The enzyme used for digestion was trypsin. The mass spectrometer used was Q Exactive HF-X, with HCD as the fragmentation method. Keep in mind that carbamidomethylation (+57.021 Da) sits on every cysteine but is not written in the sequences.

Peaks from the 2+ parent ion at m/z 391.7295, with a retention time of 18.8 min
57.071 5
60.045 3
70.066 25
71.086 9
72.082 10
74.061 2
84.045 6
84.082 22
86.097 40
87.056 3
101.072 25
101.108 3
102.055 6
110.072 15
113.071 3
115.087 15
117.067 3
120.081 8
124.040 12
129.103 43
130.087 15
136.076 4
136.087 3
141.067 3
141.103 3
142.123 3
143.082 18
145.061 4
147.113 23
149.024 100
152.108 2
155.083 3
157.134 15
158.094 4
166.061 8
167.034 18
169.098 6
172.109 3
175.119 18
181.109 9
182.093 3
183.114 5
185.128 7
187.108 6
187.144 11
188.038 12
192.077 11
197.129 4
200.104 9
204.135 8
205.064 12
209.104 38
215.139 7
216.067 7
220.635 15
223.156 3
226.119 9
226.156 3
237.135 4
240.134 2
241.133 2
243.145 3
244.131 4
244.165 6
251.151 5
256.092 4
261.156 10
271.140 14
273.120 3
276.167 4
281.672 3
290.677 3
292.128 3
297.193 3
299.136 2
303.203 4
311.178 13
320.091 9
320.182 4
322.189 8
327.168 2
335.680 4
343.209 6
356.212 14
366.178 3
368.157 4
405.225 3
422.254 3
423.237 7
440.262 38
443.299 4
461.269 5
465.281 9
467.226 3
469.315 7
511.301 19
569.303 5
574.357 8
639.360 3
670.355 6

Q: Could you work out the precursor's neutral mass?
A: From (m/z − 1.00728) × 2 we get 781.444 Da.

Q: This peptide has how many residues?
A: 7 residues long.

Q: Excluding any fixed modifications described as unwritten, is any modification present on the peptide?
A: No, nothing to report.

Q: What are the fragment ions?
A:
imm V	72.082
imm T	74.061
imm K-NH3	84.082
imm L/I	86.097
imm N	87.056
imm K	101.108
imm H	110.072
y1-H2O	129.103
y1-NH3	130.087
y1	147.113
a2	181.109
b2	209.104
y2-H2O	243.145
y2-NH3	244.131
y2	261.156
b3	322.189
y6++	356.212
b4-H2O	405.225
b4	423.237
y4	461.269
y5	574.357

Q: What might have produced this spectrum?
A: AHITVNK
P(correct): 0.99
Likely co-fragmented peptide: AAQAPPAR (2+), giving b2 143.082, y1 175.119, b3 271.140, y3 343.209, y4 440.262, y5 511.301, y6 639.360